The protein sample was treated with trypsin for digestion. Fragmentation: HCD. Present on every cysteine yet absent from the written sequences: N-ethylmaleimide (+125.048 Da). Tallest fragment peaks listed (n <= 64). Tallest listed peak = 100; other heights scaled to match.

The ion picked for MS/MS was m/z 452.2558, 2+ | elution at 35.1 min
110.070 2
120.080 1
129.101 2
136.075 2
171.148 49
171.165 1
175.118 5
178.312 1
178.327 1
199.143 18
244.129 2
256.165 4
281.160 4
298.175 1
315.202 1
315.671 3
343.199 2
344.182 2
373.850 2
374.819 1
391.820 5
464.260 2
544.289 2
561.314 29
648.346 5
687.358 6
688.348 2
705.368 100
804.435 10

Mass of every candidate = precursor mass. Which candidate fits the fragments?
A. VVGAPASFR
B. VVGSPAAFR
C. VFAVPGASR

Candidate B: VVGSPAAFR.

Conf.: firm
Annotated peaks: 175.118 = y1; 464.260 = y4; 561.314 = y5; 281.160 = y5^2; 648.346 = y6; 705.368 = y7; 804.435 = y8; 199.143 = b2; 256.165 = b3; 343.199 = b4; 544.289 = y5-NH3; 315.671 = y6-H2O^2; 687.358 = y7-H2O; 688.348 = y7-NH3; 344.182 = y7-H2O^2; 171.148 = a2; 315.202 = a4; 244.129 = int VGS; 120.080 = imm(F)